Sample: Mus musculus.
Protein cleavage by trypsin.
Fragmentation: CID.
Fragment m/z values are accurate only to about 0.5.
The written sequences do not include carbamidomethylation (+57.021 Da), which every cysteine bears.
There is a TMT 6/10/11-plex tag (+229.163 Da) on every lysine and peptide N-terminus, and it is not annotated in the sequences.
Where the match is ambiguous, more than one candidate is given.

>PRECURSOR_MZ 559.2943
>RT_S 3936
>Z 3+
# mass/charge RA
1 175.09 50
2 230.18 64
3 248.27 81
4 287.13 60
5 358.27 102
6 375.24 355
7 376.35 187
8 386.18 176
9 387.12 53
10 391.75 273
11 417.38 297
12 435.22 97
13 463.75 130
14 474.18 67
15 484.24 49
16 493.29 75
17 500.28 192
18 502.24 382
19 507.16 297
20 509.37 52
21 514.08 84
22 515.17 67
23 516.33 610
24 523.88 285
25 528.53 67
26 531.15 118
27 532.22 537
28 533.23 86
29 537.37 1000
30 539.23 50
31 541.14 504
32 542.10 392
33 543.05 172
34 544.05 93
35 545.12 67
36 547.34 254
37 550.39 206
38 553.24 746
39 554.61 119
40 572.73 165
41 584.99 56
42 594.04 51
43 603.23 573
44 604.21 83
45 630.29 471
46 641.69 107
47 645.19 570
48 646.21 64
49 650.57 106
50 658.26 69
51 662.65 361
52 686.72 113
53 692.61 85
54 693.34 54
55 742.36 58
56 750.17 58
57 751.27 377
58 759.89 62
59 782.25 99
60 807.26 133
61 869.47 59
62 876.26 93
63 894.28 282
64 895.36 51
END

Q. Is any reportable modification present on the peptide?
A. No modification to report.

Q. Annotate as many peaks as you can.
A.
175.09,y1 +R
417.38,y3 +LE
532.22,y4 +D
645.19,y5 +L
782.25,y6 +H
391.75,y6(2+)
869.47,y7 +S
435.22,y7(2+)
463.75,y8(2+) +G
537.37,y9(2+) +F
658.26,y11(2+) +LE
474.18,b2 +ML
603.23,b3 +E
750.17,b4 +F
807.26,b5 +G
894.28,b6 +S
516.33,b7(2+) +H
572.73,b8(2+) +L
630.29,b9(2+) +D
686.72,b10(2+) +L
751.27,b11(2+) +E
287.13,y2-NH3
507.16,b7-H2O(2+)
742.36,b11-H2O(2+)
553.24,prec-H2O(3+)
533.23,y4+i
604.21,b3+i
646.21,y5+i
895.36,b6+i

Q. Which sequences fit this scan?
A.
#1 MLEFGSHLDLER, probability 99%

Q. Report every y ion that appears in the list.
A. y1, y3, y4, y5, y6, y7, y8, y9 and y11.

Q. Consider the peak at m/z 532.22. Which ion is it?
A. Ion: y4. m/z: 532.22. Corresponds to the last 4 residues (DLER), charge 1+.

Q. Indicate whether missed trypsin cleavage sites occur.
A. Zero.

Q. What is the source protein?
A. Inward rectifier potassium channel 4 (Kcnj4, P52189), residues 415 to 426 (shared; other genes: 1).